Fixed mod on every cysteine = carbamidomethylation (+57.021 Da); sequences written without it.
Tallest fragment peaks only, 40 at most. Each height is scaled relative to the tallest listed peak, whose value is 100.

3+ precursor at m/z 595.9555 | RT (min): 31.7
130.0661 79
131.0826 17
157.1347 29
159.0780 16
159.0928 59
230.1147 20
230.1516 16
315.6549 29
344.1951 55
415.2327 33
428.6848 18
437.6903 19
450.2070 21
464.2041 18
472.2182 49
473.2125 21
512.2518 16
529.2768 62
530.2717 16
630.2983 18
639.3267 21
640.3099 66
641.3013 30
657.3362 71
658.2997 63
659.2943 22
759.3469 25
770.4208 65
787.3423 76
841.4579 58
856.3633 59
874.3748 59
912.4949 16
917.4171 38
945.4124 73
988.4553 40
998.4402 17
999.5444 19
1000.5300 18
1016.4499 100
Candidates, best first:
- GREEWESAALQNANT(-h2o)K | very likely
Modifications: dehydration on T15; Molecular formula: C75H116N24O27; Intensity explained: 82%; Bond coverage: 11 of 15; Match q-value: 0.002
Annotated peaks: 131.0826 = internal-SA-CO; 159.0780 = internal-SA; 159.0928 = imm(W); 230.1147 = internal-SAA; 230.1516 = y2; 344.1951 = y3; 415.2327 = y4; 428.6848 = b7-H2O++; 437.6903 = b7++; 464.2041 = b8-H2O++; 472.2182 = b4; 473.2125 = b8++; 512.2518 = y5-NH3; 529.2768 = y5; 639.3267 = y6-H2O; 640.3099 = y6-NH3; 657.3362 = y6; 658.2997 = b5; 759.3469 = a6; 770.4208 = y7; 787.3423 = b6; 841.4579 = y8; 856.3633 = b7-H2O; 874.3748 = b7; 912.4949 = y9; 917.4171 = a8; 945.4124 = b8; 988.4553 = a9; 998.4402 = b9-H2O; 1016.4499 = b9

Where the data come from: Digest: trypsin. Peptides were fragmented with HCD and the spectra were recorded on Orbitrap Exploris 480.